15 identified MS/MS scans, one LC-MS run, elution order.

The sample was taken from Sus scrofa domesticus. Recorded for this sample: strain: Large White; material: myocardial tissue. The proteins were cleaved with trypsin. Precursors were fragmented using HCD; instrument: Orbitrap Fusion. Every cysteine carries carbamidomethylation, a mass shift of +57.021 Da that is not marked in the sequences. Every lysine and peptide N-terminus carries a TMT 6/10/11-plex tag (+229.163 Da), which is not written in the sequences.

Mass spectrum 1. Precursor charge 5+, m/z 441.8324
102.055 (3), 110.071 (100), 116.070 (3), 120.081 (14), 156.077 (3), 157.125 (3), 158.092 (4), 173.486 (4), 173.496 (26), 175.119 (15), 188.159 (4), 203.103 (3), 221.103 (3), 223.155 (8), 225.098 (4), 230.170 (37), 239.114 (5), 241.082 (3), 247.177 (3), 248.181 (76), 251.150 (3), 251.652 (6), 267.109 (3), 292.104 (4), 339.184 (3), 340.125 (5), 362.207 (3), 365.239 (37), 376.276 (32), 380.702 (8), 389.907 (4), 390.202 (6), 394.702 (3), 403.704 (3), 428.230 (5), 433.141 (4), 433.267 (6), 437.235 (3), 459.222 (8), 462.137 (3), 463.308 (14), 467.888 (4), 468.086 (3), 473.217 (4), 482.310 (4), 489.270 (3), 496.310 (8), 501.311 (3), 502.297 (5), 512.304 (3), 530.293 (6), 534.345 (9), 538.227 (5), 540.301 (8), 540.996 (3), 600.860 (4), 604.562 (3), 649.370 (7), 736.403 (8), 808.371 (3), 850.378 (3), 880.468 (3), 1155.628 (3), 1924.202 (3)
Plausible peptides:
1) NTEFYHIPTHSDASK [probable, 90%]
Precursor mass error: -0.5 ppm | Share of listed intensity explained: 43% | Source protein: PDZ and LIM domain 5 (PDLIM5, A0A8D1KNL1)
Ions assigned:
* 102.055 = imm(E)
* 110.071 = imm(H)
* 120.081 = imm(F)
* 223.155 = y2-H2O^2+
* 230.170 = intact tag
* 340.125 = int HSD
* 376.276 = y1
* 428.230 = b2-NH3
* 437.235 = y6^2+
* 463.308 = y2
* 534.345 = y3
* 538.227 = int PTHSD
* 649.370 = y4
* 736.403 = y5

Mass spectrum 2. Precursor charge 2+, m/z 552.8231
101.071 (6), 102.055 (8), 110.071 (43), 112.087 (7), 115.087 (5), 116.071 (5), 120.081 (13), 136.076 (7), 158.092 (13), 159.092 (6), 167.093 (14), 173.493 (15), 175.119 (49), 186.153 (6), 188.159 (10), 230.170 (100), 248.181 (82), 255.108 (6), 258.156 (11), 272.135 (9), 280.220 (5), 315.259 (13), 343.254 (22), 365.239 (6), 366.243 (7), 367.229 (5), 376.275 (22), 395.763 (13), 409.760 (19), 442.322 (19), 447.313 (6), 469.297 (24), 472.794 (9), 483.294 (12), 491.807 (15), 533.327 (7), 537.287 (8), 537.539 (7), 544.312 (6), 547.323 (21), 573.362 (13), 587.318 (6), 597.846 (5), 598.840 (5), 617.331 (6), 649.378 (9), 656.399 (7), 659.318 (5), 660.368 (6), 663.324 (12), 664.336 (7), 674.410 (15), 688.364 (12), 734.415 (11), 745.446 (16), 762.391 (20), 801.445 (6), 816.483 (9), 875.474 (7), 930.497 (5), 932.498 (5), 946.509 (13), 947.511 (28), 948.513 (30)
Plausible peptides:
1) LVMTAANR [secure, 99%]
Precursor mass error: -0.7 ppm | Share of listed intensity explained: 36%
Ions assigned:
* 112.087 = imm(R-NH3)
* 158.092 = y1-NH3
* 175.119 = y1
* 230.170 = intact tag
* 272.135 = y2-NH3
* 315.259 = a1
* 343.254 = b1
* 442.322 = b2
* 544.312 = precursor-NH3^2+
* 573.362 = b3
* 656.399 = b4-H2O
* 663.324 = y6
* 674.410 = b4
* 745.446 = b5
* 762.391 = y7
* 816.483 = b6

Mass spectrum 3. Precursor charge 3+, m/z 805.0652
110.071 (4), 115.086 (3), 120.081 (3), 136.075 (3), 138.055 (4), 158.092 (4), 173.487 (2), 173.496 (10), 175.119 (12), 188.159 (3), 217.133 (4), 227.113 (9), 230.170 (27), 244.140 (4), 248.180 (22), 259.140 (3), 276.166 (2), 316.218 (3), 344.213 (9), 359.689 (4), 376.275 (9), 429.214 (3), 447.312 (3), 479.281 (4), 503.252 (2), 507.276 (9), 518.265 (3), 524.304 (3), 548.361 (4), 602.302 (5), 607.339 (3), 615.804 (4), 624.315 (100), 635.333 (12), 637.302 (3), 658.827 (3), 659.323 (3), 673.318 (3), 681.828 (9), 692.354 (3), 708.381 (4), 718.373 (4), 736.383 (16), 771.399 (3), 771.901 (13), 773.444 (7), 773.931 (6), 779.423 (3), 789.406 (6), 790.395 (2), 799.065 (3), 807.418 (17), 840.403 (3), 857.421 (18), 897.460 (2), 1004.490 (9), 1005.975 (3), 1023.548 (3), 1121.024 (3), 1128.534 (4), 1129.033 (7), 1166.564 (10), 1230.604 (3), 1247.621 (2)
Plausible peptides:
1) NYQTAPFDSRFPNQNQTR [secure, 99%]
Precursor mass error: -1.5 ppm | Share of listed intensity explained: 67% | Source protein: Cytochrome c oxidase subunit 6B1 (COX6B, A0A8D2CDK2)
Ions assigned:
* 120.081 = imm(F)
* 136.075 = imm(Y)
* 158.092 = y1-NH3
* 175.119 = y1
* 230.170 = intact tag
* 244.140 = int SR
* 259.140 = y2-NH3
* 276.166 = y2
* 316.218 = a1
* 344.213 = b1
* 429.214 = y7^2+
* 479.281 = a2
* 507.276 = b2
* 518.265 = y4
* 607.339 = a3
* 615.804 = y10-NH3^2+
* 624.315 = y10^2+
* 635.333 = b3
* 673.318 = y11-NH3^2+
* 681.828 = y11^2+
* 718.373 = b4-H2O
* 736.383 = b4
* 779.423 = a5
* 789.406 = b5-H2O
* 790.395 = b5-NH3
* 799.065 = precursor-H2O^3+
* 807.418 = b5
* 840.403 = y7-NH3
* 857.421 = y7
* 1004.490 = y8
* 1166.564 = b8
* 1230.604 = y10-NH3
* 1247.621 = y10

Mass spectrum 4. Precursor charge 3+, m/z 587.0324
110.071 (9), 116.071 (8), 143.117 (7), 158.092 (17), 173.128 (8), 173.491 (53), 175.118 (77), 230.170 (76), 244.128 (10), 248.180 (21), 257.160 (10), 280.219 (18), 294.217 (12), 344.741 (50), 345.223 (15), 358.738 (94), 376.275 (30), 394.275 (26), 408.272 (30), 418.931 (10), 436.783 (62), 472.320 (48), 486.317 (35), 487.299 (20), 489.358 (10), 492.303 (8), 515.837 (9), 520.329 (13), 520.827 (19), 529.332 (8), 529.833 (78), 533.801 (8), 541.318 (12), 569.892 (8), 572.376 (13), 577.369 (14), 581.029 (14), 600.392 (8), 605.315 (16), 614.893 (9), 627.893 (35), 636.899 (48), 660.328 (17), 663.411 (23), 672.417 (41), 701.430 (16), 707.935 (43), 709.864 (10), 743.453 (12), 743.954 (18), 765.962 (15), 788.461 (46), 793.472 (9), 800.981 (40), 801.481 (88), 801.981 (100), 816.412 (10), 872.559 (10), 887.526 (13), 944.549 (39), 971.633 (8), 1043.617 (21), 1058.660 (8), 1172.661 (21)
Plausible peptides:
1) KEVGVSITAAAVR [secure, 99%]
Precursor mass error: -0.9 ppm | Share of listed intensity explained: 58%
Ions assigned:
* 158.092 = y1-NH3
* 175.118 = y1
* 230.170 = intact tag
* 244.128 = int GVS
* 257.160 = y2-NH3
* 294.217 = b1^2+
* 345.223 = y3
* 358.738 = b2^2+
* 408.272 = b3^2+
* 436.783 = b4^2+
* 486.317 = b5^2+
* 487.299 = y5
* 520.827 = b6-H2O^2+
* 529.833 = b6^2+
* 577.369 = b7-H2O^2+
* 581.029 = precursor-H2O^3+
* 627.893 = b8-H2O^2+
* 636.899 = b8^2+
* 663.411 = b9-H2O^2+
* 672.417 = b9^2+
* 701.430 = y7
* 707.935 = b10^2+
* 743.453 = b11^2+
* 743.954 = b11^2+ iso1
* 788.461 = y8
* 872.559 = b4
* 887.526 = y9
* 944.549 = y10
* 971.633 = b5
* 1043.617 = y11
* 1058.660 = b6
* 1172.661 = y12

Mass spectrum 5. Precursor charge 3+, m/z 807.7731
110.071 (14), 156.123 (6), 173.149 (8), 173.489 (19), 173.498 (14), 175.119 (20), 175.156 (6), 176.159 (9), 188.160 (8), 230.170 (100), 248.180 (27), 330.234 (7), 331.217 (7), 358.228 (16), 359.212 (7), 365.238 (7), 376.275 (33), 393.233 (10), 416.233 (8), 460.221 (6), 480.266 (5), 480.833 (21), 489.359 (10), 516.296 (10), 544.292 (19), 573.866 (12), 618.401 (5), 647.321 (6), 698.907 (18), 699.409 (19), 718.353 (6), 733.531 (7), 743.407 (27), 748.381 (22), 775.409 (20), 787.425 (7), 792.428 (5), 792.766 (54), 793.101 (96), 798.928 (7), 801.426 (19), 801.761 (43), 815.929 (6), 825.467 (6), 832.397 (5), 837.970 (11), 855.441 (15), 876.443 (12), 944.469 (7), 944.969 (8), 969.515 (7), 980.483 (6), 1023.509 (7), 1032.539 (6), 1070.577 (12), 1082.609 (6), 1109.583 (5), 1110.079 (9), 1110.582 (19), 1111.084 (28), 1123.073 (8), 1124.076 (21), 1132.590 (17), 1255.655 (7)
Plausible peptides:
1) QFQDAGHFDADNIKK [secure, 99%]
Precursor mass error: -3.4 ppm | Share of listed intensity explained: 25% | Source protein: Spectrin alpha chain, non-erythrocytic 1 (SPTAN1, A0A0B8RZ36)
Ions assigned:
* 110.071 = imm(H)
* 230.170 = intact tag
* 330.234 = a1
* 358.228 = b1
* 376.275 = y1
* 480.833 = y4^2+
* 573.866 = y6^2+
* 733.531 = y2
* 748.381 = b4
* 876.443 = b6
* 1032.539 = y14^2+

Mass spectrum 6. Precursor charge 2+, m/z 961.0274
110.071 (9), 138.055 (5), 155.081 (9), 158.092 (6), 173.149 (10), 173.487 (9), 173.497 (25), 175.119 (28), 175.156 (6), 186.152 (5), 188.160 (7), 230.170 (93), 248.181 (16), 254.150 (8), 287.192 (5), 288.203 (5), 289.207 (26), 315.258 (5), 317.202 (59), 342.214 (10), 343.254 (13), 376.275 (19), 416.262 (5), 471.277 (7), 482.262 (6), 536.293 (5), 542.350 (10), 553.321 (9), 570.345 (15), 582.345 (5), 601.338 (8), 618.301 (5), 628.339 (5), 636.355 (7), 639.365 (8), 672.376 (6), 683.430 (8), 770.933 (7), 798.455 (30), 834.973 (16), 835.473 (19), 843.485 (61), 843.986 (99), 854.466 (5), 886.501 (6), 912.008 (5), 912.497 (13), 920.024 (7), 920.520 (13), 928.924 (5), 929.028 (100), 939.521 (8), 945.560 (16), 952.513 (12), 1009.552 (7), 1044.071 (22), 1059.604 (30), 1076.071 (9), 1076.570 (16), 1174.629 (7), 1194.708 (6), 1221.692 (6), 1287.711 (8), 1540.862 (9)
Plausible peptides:
1) SPGVIDNPLVM[+15.9949]HQLR [secure, 99%]
Precursor mass error: -2.7 ppm | Share of listed intensity explained: 52%
Ions assigned:
* 110.071 = imm(H)
* 158.092 = y1-NH3
* 175.119 = y1
* 230.170 = intact tag
* 254.150 = int PGV
* 288.203 = y2
* 289.207 = a1
* 317.202 = b1
* 416.262 = y3
* 471.277 = b3
* 482.262 = int PGVID
* 536.293 = y4-NH3
* 542.350 = a4
* 553.321 = y4
* 570.345 = b4
* 636.355 = y5-CH4SO
* 683.430 = b5
* 798.455 = b6
* 912.497 = b7
* 929.028 = precursor-CH4SO^2+
* 945.560 = y8-CH4SO
* 952.513 = precursor-NH3^2+
* 1009.552 = b8
* 1059.604 = y9-CH4SO
* 1174.629 = y10-CH4SO
* 1287.711 = y11-CH4SO
* 1540.862 = y14-CH4SO

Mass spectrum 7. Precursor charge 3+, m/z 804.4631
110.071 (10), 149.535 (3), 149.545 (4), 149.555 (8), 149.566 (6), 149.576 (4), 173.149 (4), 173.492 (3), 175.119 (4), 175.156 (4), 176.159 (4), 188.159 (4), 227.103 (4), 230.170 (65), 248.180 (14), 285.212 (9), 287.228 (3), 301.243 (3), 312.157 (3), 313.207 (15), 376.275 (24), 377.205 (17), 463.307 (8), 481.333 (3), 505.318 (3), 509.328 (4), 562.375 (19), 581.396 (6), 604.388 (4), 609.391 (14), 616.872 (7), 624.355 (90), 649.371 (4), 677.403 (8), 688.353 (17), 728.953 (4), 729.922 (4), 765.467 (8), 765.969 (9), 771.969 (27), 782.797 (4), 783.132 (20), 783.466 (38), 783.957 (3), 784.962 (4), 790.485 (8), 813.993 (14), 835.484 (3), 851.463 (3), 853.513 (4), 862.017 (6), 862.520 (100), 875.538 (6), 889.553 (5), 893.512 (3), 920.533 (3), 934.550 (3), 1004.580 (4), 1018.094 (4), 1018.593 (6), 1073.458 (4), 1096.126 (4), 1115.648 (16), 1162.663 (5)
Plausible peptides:
1) M[+15.9949]PVDPPGKPEVIDVSK [secure, 99%]
Precursor mass error: -3.1 ppm | Share of listed intensity explained: 70%
Ions assigned:
* 230.170 = intact tag
* 312.157 = int PVD
* 376.275 = y1
* 377.205 = b1
* 463.307 = y2
* 509.328 = b3-CH4SO
* 562.375 = y3
* 609.391 = int PPGK
* 624.355 = b4-CH4SO
* 677.403 = y4
* 688.353 = b4
* 765.467 = y10^2+
* 765.969 = y10^2+ iso1
* 783.132 = precursor-CH4SO^3+
* 783.466 = precursor-CH4SO^3+ iso1
* 790.485 = y5
* 813.993 = y11^2+
* 835.484 = int PPGKPE
* 853.513 = y12-H2O^2+
* 862.520 = y12^2+
* 889.553 = y6
* 1018.094 = y15^2+
* 1018.593 = y7
* 1115.648 = y8

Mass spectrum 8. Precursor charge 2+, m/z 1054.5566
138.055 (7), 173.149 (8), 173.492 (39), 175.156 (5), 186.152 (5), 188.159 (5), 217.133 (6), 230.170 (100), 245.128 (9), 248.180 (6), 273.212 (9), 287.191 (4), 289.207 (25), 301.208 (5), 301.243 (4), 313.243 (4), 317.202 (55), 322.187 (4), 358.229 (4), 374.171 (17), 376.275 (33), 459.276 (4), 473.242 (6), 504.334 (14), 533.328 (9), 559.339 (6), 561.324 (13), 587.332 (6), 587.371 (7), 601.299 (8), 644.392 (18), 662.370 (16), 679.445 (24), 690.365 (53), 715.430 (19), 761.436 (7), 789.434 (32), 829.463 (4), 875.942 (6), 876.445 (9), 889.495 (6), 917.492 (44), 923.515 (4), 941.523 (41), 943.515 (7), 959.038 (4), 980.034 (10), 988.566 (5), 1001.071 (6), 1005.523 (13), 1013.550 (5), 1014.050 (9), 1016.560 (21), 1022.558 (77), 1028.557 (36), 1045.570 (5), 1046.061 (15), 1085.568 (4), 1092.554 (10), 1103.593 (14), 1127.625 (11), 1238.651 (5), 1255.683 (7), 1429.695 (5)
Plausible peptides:
1) SPFEVQVSPEAGM[+15.9949]QK [secure, 99%]
Precursor mass error: -1.8 ppm | Share of listed intensity explained: 73%
Ions assigned:
* 230.170 = intact tag
* 289.207 = a1
* 317.202 = b1
* 374.171 = int PFE
* 376.275 = y1
* 473.242 = int PFEV
* 504.334 = y2
* 533.328 = a3
* 561.324 = b3
* 587.371 = y3-CH4SO
* 601.299 = int PFEVQ
* 644.392 = y4-CH4SO
* 662.370 = a4
* 690.365 = b4
* 715.430 = y5-CH4SO
* 761.436 = a5
* 789.434 = b5
* 889.495 = a6
* 917.492 = b6
* 941.523 = y7-CH4SO
* 988.566 = a7
* 1005.523 = y7
* 1016.560 = b7
* 1022.558 = precursor-CH4SO^2+
* 1028.557 = y8-CH4SO
* 1092.554 = y8
* 1103.593 = b8
* 1127.625 = y9-CH4SO
* 1255.683 = y10-CH4SO

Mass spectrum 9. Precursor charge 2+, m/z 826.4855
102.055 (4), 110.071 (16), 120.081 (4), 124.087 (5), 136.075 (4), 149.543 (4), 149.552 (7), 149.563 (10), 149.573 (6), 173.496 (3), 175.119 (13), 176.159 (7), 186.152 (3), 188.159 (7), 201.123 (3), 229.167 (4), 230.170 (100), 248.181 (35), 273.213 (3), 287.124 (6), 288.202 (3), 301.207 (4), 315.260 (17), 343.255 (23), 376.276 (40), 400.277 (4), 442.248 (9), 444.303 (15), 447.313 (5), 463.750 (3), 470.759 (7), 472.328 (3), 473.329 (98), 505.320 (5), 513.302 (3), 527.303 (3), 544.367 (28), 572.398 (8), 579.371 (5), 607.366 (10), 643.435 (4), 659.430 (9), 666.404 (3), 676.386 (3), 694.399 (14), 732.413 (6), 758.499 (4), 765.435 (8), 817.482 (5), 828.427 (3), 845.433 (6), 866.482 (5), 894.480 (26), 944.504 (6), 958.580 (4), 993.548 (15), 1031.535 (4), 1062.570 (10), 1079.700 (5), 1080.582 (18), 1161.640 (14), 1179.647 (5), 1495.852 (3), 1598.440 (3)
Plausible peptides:
1) LTYSAEVSVPK [secure, 99%]
Precursor mass error: -2.0 ppm | Share of listed intensity explained: 65%
Ions assigned:
* 102.055 = imm(E)
* 136.075 = imm(Y)
* 230.170 = intact tag
* 315.260 = a1
* 343.255 = b1
* 376.276 = y1
* 444.303 = b2
* 473.329 = y2
* 572.398 = y3
* 579.371 = a3
* 607.366 = b3
* 659.430 = y4
* 666.404 = a4
* 676.386 = b4-H2O
* 694.399 = b4
* 758.499 = y5
* 765.435 = b5
* 817.482 = precursor-H2O^2+
* 866.482 = a6
* 894.480 = b6
* 958.580 = y7
* 993.548 = b7
* 1062.570 = b8-H2O
* 1080.582 = b8
* 1161.640 = b9-H2O
* 1179.647 = b9

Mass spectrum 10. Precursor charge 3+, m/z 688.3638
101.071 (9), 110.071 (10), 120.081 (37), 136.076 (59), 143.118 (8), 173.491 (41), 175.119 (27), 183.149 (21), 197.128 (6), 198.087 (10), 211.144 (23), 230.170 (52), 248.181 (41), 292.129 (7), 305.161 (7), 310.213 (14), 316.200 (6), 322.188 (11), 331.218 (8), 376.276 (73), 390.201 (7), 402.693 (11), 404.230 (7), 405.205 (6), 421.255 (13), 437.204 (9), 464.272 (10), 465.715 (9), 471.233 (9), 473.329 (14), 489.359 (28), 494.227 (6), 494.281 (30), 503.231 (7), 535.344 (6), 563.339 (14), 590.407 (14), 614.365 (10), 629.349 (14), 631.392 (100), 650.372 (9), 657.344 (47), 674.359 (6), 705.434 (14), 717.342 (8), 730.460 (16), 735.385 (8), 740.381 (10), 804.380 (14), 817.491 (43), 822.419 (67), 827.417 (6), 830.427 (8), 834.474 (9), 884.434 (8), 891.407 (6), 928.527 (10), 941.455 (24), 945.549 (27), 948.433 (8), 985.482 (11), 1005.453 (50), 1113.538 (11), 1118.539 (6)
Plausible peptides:
1) TYYM[+15.9949]SGGLQSVPIVFR [secure, 99%]
Precursor mass error: -3.1 ppm | Share of listed intensity explained: 61% | Source protein: Pyruvate dehydrogenase E1 component subunit beta (PDHB, A0A8D1B2N4)
Ions assigned:
* 101.071 = imm(Q)
* 120.081 = imm(F)
* 136.076 = imm(Y)
* 175.119 = y1
* 183.149 = int PI-CO
* 197.128 = int VP
* 211.144 = int PI
* 230.170 = intact tag
* 305.161 = y2-NH3
* 310.213 = int VPI
* 316.200 = y5^2+
* 322.188 = y2
* 331.218 = b1
* 404.230 = y3-NH3
* 421.255 = y3
* 464.272 = y8-H2O^2+
* 494.281 = b2
* 614.365 = y5-NH3
* 629.349 = a3
* 631.392 = y5
* 657.344 = b3
* 730.460 = y6
* 740.381 = b4-CH4SO
* 804.380 = b4
* 817.491 = y7
* 827.417 = b5-CH4SO
* 884.434 = b6-CH4SO
* 891.407 = b5
* 928.527 = y8-NH3
* 941.455 = b7-CH4SO
* 945.549 = y8
* 948.433 = b6
* 1005.453 = b7
* 1118.539 = b8
Another precursor seems to contribute: FSVSGDYQLEDTLK, charge 3, m/z 687.37; its peaks: y1 376.276, y2 489.359, b3 563.339, y3 590.407, b4 650.372, y4 705.434, b6 822.419, y5 834.474, b7 985.482, b8 1113.538

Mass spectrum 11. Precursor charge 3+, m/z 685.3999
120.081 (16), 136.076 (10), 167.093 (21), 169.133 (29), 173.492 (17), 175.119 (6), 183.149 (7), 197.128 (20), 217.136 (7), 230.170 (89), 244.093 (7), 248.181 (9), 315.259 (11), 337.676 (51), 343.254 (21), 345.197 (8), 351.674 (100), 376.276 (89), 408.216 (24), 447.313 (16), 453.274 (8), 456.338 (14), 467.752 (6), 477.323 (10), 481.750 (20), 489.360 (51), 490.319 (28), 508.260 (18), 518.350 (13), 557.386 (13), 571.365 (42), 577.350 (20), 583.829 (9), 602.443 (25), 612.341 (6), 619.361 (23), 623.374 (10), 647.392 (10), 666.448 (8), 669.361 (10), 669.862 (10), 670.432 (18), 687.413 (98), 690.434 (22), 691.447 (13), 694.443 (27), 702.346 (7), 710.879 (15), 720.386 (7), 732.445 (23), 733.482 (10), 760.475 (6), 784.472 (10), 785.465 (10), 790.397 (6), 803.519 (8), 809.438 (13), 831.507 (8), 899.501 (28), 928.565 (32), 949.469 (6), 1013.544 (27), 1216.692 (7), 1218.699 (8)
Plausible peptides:
1) ILDVNDNIPVIENK [secure, 99%]
Precursor mass error: -2.3 ppm | Share of listed intensity explained: 35%
Ions assigned:
* 230.170 = intact tag
* 315.259 = a1
* 343.254 = b1
* 376.276 = y1
* 456.338 = b2
* 490.319 = y2
* 571.365 = b3
* 619.361 = y3
* 670.432 = b4
* 732.445 = y4
* 784.472 = b5
* 831.507 = y5
* 899.501 = b6
* 928.565 = y6
* 1013.544 = b7
Another precursor seems to contribute: IITHPNFNGNTLDNDIMLIK, charge 4, m/z 686.13; its peaks: y2 489.360, b3 557.386, y3 602.443, b4 694.443, y4 733.482

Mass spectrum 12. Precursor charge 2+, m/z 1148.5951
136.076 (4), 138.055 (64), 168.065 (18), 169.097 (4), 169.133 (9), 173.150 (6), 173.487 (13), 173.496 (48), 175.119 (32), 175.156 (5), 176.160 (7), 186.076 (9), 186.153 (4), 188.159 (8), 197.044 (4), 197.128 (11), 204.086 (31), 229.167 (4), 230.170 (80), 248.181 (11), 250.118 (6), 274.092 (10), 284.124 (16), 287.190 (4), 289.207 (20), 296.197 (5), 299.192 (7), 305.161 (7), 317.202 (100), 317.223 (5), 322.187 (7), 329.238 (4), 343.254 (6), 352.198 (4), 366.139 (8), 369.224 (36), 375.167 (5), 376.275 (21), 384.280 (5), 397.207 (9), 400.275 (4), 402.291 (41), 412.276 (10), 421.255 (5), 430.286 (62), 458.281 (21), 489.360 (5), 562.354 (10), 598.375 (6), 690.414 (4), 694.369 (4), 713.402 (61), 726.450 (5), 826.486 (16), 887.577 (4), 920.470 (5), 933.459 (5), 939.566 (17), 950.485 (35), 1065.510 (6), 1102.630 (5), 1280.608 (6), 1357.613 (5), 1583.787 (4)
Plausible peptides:
1) SLPADILYEDQQCLVFR [secure, 99%]
Precursor mass error: -0.7 ppm | Share of listed intensity explained: 56%
Ions assigned:
* 136.076 = imm(Y)
* 169.097 = int PA
* 175.119 = y1
* 230.170 = intact tag
* 284.124 = int PAD
* 289.207 = a1
* 305.161 = y2-NH3
* 317.202 = b1
* 322.187 = y2
* 397.207 = int LPAD
* 402.291 = a2
* 412.276 = b2-H2O
* 421.255 = y3
* 430.286 = b2
* 598.375 = b4
* 694.369 = y5
* 713.402 = b5
* 826.486 = b6
* 933.459 = y7-NH3
* 939.566 = b7
* 950.485 = y7
* 1065.510 = y8
* 1102.630 = b8
* 1357.613 = y10
* 1583.787 = y12

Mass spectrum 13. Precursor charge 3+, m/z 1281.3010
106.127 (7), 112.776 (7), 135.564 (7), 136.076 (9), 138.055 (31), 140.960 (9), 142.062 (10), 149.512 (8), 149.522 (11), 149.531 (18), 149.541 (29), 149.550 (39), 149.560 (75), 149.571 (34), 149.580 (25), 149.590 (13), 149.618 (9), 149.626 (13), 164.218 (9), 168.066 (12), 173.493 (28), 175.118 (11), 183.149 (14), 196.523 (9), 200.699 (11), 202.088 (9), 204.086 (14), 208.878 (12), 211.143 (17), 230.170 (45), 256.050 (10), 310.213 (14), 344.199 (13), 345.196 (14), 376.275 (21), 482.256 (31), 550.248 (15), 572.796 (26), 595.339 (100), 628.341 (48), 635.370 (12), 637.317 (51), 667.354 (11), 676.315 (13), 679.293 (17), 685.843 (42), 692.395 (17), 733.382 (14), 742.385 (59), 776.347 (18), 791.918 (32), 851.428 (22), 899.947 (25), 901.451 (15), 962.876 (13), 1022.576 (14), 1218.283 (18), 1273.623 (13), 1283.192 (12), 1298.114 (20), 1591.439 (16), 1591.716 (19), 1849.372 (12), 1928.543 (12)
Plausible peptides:
1) DHLPPPEEEPLVLMCGPPPMIQYACLPNLER [probable, 90%]
Precursor mass error: -2.7 ppm | Share of listed intensity explained: 47%
Ions assigned:
* 136.076 = imm(Y)
* 175.118 = y1
* 230.170 = intact tag
* 310.213 = int PLV
* 344.199 = int VLM
* 345.196 = b1
* 482.256 = b2
* 550.248 = int PPPEE
* 572.796 = b8^2+
* 595.339 = b3
* 628.341 = y5
* 637.317 = b9^2+
* 679.293 = int PPPEEE
* 685.843 = b10^2+
* 692.395 = b4
* 733.382 = b11-H2O^2+
* 742.385 = b11^2+
* 791.918 = b12^2+
* 851.428 = y14^2+
* 899.947 = y15^2+
* 901.451 = y7
* 1273.623 = b9

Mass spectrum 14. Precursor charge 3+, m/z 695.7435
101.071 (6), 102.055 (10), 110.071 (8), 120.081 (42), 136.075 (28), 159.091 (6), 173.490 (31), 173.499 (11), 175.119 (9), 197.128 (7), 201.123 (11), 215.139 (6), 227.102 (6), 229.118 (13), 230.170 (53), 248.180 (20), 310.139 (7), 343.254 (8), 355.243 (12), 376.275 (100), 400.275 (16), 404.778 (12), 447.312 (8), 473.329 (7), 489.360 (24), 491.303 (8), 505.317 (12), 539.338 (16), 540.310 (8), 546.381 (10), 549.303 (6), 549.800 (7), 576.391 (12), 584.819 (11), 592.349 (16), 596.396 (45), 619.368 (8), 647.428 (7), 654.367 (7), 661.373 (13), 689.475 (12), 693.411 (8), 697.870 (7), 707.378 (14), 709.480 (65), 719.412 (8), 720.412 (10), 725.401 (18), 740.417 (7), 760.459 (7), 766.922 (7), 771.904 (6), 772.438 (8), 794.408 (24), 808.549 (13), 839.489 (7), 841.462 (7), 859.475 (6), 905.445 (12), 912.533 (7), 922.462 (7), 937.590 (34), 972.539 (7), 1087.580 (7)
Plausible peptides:
1) GLPVLVELLQSDTDK [secure, 99%]
Precursor mass error: -2.3 ppm | Share of listed intensity explained: 44%
Ions assigned:
* 101.071 = imm(Q)
* 102.055 = imm(E)
* 230.170 = intact tag
* 376.275 = y1
* 400.275 = b2
* 491.303 = y2
* 592.349 = y3
* 596.396 = b4
* 707.378 = y4
* 709.480 = b5
* 794.408 = y5
* 808.549 = b6
* 905.445 = y6-NH3
* 922.462 = y6
* 937.590 = b7

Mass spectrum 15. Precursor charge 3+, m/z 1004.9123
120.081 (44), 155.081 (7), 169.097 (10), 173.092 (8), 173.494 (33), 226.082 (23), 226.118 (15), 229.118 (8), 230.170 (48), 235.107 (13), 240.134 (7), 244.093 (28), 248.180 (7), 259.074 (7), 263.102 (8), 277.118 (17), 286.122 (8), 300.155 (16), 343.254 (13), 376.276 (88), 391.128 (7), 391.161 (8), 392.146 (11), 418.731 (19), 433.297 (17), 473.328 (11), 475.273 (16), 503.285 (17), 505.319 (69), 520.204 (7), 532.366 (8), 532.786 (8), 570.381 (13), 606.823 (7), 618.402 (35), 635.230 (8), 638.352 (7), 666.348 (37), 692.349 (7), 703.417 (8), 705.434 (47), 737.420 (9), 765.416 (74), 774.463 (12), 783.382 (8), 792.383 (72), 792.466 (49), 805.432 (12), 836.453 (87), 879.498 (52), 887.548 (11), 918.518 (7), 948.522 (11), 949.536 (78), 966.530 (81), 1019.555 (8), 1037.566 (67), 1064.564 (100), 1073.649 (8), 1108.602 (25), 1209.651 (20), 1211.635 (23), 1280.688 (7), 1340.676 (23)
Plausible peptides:
1) M[+15.9949]ISDLLASGIQPLQNLSVLNQVGK [probable, 90%]
Precursor mass error: +1.9 ppm | Share of listed intensity explained: 14%
Ions assigned:
* 230.170 = intact tag
* 376.276 = y1
* 433.297 = y2
* 532.366 = y3
* 692.349 = b4
* 774.463 = y5
* 805.432 = b5
* 887.548 = y6
* 918.518 = b6
* 1073.649 = y8
Another precursor seems to contribute: LCYVALDFEQEMATAASSSSLEK, charge 3, m/z 1003.51; its peaks: b2 503.285, y2 505.319, y3 618.402, b3 666.348, y4 705.434, b4 765.416, y5 792.466, b5 836.453, y6 879.498, b6 949.536, y7 966.530, y8 1037.566, b7 1064.564, y9 1108.602, y10 1209.651, b8 1211.635, y11 1280.688, b9 1340.676